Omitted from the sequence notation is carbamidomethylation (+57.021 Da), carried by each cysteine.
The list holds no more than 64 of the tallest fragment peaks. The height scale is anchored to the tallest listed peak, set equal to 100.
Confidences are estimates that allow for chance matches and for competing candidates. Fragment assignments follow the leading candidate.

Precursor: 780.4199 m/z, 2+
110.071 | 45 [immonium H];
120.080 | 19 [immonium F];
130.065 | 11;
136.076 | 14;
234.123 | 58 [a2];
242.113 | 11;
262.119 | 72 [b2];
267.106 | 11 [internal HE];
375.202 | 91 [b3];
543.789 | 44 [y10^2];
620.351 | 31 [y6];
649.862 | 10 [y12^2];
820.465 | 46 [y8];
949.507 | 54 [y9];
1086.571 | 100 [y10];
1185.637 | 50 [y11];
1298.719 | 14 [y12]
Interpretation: NFLVHETVGFAGIR
Certainty: strong
Chemical formula: C72H110N20O19
Backbone bonds with an ion: 6 of 13
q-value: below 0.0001
Precursor neutral mass: 1558.825 Da
Order not fixed by the main ion series: N1-F2, T7-V8, G9-R14

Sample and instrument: The analysed material came from Caenorhabditis elegans. Proteolytic enzyme: trypsin. Peptides were fragmented with HCD and the spectra were recorded on Q Exactive HF.